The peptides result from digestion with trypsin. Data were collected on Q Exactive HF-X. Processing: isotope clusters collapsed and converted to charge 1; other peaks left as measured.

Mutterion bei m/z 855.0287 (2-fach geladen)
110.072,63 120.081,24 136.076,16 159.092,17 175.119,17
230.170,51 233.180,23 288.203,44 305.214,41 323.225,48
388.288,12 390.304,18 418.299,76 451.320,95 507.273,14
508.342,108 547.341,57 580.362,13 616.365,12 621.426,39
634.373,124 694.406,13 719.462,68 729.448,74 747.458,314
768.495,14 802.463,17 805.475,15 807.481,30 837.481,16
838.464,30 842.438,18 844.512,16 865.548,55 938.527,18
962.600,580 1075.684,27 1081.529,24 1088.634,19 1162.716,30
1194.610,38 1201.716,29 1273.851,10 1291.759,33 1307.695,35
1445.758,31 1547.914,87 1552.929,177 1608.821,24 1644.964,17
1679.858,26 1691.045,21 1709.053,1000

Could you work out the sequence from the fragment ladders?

Precursor m/z = 855.0287, charge = 2+, neutral mass = 1708.043 Da.

The y-ion series, read from the C-terminus, with a start of 19.018 (water plus a proton):
y1 451.320: +432.302 = K(+304.21)
y2 508.342: +57.022 = G
y3 621.426: +113.084 = L/I
y4 768.495: +147.069 = F
y5 865.548: +97.053 = P
y6 962.600: +97.052 = P
y7 1075.684: +113.084 = L/I
y8 1162.716: +87.032 = S
y9 1291.759: +129.043 = E
What is left from the last y ion to MH+: 417.29 = L/I with the terminal +304.21

Take a proton (1.007) as the start and read the b series from the N-terminus:
b1 418.299: +417.292 = L/I with the terminal +304.21
b2 547.341: +129.042 = E
b3 634.373: +87.032 = S
b4 747.458: +113.085 = L/I
b5 844.512: +97.054 = P
b7 1088.634: +244.122 = perhaps F + P, or L/I + M (order unknown)
b8 1201.716: +113.082 = L/I
Interval from the last b ion to the full peptide (MH+ less H2O): 489.32 = perhaps G + K(+304.21) (order unknown)

Peptide matched to the spectrum: (tmtpro)-LESLPPFIGK(tmtpro), computed mass 1708.042 Da. The masses do not tell L from I, so that choice is not read from the ladders.

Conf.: very high
Matched peaks: y1 +K(tmtpro) (451.320) | y2 +G (508.342) | y3 +I (621.426) | y4 +F (768.495) | y5 +P (865.548) | y6 +P (962.600) | y7 +L (1075.684) | y8 +S (1162.716) | y9 +E (1291.759) | b1 +(tmtpro)-L (418.299) | b2 +E (547.341) | b3 +S (634.373) | b4 +L (747.458) | b5 +P (844.512) | b7 +PF (1088.634) | b8 +I (1201.716) | b3-H2O (616.365) | b4-H2O (729.448) | a1 (390.304) | a4 (719.462) | p (1709.053) | F immonium (120.081) | whole tag (305.214)